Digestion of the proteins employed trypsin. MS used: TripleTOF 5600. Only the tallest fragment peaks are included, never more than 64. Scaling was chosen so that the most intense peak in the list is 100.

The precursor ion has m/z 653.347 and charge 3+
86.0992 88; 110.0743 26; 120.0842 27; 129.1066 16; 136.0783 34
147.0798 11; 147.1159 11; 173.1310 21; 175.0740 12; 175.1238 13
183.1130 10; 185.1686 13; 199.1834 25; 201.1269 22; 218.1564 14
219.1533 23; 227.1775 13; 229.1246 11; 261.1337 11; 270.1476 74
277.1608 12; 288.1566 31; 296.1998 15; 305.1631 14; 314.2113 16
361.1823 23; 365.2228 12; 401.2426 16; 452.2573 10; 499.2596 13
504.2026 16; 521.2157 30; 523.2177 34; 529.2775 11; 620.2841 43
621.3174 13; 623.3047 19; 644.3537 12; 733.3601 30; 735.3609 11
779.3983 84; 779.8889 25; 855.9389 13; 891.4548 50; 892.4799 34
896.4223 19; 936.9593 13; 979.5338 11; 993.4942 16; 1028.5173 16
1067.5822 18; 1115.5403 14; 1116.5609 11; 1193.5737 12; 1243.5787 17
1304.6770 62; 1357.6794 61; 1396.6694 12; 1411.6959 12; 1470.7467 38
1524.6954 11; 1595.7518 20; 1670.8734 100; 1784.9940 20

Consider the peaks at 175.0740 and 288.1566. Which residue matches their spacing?
The gap amounts to 113.0826; the matching residue is leucine or isoleucine (L/I) at residue mass 113.0841.

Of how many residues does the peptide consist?
18 residues long.

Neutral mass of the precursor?
1957.019 Da. Working: subtract the proton mass 1.00728 from the m/z, then multiply by 3.

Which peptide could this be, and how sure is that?
SSILSLLESHPETQAFAK, 99%

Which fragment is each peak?
86.0992: imm(L/I) | 175.0740: b2 | 183.1130: y3(2+) | 201.1269: y2-NH3 | 227.1775: internal IL | 270.1476: b3-H2O | 288.1566: b3 | 365.2228: y3 | 401.2426: b4 | 779.3983: y14(2+) | 891.4548: y8 | 892.4799: y16(2+) | 1028.5173: y9 | 1067.5822: b10 | 1115.5403: y10 | 1357.6794: y12 | 1470.7467: y13 | 1670.8734: y15

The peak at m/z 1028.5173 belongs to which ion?
m/z 1028.5173 corresponds to y9, i.e. the last 9 residues (HPETQAFAK), charge 1+.